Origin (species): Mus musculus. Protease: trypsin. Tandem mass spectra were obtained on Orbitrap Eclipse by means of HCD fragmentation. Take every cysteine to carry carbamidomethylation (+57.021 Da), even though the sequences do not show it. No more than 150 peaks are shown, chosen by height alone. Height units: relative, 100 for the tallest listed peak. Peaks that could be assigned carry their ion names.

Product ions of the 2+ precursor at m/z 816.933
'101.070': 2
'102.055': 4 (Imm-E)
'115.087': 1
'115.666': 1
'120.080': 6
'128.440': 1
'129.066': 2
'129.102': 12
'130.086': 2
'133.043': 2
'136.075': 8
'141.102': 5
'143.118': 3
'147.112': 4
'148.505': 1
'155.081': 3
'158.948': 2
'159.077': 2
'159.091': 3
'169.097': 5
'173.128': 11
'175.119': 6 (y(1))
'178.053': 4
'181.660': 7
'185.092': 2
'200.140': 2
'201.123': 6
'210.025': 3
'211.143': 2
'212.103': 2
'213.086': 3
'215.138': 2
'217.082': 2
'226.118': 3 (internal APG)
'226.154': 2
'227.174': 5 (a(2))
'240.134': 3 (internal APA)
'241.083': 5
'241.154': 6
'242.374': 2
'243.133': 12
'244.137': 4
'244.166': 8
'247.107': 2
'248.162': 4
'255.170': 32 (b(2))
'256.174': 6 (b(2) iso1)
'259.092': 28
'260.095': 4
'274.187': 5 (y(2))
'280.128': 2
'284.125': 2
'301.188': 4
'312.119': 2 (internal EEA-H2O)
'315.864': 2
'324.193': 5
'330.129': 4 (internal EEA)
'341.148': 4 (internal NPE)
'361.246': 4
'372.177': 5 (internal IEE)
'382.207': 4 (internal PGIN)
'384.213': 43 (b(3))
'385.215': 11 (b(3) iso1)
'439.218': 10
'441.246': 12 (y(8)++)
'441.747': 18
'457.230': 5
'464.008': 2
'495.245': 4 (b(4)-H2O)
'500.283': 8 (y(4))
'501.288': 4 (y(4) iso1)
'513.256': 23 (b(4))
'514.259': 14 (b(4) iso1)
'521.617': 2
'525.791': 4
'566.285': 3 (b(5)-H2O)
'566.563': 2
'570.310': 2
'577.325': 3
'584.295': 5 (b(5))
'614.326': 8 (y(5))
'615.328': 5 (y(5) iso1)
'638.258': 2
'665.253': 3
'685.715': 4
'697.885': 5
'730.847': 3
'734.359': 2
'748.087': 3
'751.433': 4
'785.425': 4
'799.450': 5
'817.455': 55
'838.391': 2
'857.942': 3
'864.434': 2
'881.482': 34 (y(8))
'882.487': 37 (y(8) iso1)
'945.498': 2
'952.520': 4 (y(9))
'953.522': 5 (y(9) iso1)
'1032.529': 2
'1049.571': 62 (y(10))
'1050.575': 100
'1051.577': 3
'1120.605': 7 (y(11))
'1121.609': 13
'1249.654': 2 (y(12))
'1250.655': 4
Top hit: [Formyl]-IIEEAPAPGINPEVR
Estimated confidence: 0.85
Elemental formula: C72H117N19O24 | Monoisotopic mass: 1631.8519 Da | Explained intensity: 44% | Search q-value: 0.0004 | Protein: Methylcrotonoyl-CoA carboxylase subunit alpha, mitochondrial (Mccc1, Q99MR8) | Residues: 281-295 | Observed mass: 1631.851 Da | Order taken from the database: I1-I2, P8-I10, P12-E13